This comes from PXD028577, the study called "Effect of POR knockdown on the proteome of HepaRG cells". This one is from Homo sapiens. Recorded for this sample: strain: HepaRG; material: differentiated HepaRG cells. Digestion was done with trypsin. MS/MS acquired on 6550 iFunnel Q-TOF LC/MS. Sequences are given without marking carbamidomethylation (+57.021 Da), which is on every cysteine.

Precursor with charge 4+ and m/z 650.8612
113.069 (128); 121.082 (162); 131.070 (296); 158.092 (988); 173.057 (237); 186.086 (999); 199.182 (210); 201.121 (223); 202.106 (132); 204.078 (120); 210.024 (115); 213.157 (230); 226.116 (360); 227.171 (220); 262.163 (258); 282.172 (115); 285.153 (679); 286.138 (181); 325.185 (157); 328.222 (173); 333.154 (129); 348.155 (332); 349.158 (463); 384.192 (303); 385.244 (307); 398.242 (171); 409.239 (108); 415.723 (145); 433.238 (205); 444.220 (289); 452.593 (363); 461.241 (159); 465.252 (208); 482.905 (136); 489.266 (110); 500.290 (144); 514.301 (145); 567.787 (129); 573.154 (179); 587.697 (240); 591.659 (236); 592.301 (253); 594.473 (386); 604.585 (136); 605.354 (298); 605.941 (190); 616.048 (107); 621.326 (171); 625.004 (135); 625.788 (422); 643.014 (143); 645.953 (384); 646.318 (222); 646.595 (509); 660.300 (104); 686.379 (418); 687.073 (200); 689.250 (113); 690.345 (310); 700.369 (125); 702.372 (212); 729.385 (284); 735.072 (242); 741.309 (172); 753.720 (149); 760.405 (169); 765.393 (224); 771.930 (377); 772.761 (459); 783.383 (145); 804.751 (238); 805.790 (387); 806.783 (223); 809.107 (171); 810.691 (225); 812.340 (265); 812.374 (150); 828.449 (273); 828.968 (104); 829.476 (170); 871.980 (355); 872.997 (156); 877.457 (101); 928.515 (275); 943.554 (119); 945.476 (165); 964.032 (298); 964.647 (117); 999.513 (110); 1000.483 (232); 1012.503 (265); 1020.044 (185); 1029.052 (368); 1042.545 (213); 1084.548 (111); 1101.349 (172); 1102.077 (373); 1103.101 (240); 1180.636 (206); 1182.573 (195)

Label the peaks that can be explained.
1042.545 = y9, 771.930 = y13++, 828.449 = y14++ +L, 871.980 = y15++ +S, 928.515 = y16++ +I, 964.032 = y17++ +A, 643.014 = y17+++, 1102.077 = y19++ +FE, 735.072 = y19+++, 772.761 = y20+++ +L, 805.790 = y21+++ +V, 604.585 = y21++++, 829.476 = y22+++ +A, 186.086 = b2 +NA, 285.153 = b3 +V, 398.242 = b4 +L, 945.476 = b17++, 1020.044 = y18-NH3++, 158.092 = a2, 646.595 = prec-NH3++++, 325.185 = int PNL, 348.155 = int FEA, 385.244 = int AISL, 489.266 = int VLFE

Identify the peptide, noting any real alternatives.
NAVLFEAISLIIHHDSEPNLLVR
Confidence in the match: confident